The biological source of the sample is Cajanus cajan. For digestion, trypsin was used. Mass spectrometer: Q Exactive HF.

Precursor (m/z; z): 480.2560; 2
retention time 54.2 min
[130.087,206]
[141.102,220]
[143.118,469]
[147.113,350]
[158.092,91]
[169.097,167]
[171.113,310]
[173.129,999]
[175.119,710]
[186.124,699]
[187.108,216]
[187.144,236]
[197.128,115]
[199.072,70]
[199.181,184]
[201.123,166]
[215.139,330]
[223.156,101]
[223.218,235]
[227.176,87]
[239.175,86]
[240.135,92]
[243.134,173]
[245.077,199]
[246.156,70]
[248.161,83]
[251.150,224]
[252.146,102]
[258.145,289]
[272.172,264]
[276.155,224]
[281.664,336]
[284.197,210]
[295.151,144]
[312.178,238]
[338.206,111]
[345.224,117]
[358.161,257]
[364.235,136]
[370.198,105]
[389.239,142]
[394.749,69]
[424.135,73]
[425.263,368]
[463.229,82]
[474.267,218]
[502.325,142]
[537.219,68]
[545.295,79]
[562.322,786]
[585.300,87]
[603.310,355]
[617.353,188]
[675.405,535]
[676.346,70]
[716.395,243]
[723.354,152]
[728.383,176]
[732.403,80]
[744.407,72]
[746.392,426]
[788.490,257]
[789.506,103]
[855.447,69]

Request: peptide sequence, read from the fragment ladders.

The precursor has m/z 480.2560 and charge 2+, which gives a neutral mass of 958.497 Da.

Reading from the C-terminal end, the y series starts at water plus a proton (19.018):
y1 147.113: +128.095 = K
y2 276.155: +129.042 = E
y3 389.239: +113.084 = L/I
y4 502.325: +113.086 = L/I
y5 617.353: +115.028 = D
y6 746.392: +129.039 = E
Step from the final y ion to the whole peptide (MH+): 213.11 = a gap that may be G + R, or N + V (this step gives no order)

So far the sequence reads <gap 213.11>EDLLEK, with masses in place of the unread parts. I and L are not distinguished.

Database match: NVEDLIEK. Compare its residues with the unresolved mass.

213.11: NV, 213.111 by calculation
Calculated mass 958.497 Da; observed 958.497 Da.

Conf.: very high, 99%
Matched peaks: 147.113 [y1]; 276.155 [y2]; 389.239 [y3]; 502.325 [y4]; 617.353 [y5]; 746.392 [y6]; 130.087 [y1-NH3]; 258.145 [y2-H2O]; 728.383 [y6-H2O]; 186.124 [a2]